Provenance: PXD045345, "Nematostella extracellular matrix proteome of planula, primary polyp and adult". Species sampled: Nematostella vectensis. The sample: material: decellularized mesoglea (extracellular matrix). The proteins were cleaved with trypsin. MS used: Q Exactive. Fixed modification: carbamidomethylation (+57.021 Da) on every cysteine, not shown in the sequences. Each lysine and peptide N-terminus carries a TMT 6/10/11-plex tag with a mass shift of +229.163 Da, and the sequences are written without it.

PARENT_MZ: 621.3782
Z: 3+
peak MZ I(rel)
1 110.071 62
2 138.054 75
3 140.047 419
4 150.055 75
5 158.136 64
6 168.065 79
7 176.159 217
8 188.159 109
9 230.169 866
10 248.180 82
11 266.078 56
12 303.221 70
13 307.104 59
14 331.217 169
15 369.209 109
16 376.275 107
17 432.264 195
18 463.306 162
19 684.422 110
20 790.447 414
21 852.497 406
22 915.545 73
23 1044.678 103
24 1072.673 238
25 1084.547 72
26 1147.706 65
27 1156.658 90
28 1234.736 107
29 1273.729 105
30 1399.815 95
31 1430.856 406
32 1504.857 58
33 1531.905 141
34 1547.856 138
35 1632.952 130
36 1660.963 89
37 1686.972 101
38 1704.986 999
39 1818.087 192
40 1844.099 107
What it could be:
* TTPVSKPTESK [very high, 99%]
Modified residues: only the fixed ones | Calculated mass: 1861.1129 Da | Precursor mass error: -0.1 ppm
Peak assignments: 230.169 -> cleaved tag | 303.221 -> a1 | 331.217 -> b1 | 376.275 -> y1 | 432.264 -> b2 | 463.306 -> y2 | 790.447 -> y5 | 1044.678 -> a6 | 1072.673 -> b6 | 1147.706 -> y6 | 1234.736 -> y7 | 1399.815 -> b9 | 1430.856 -> y9 | 1531.905 -> y10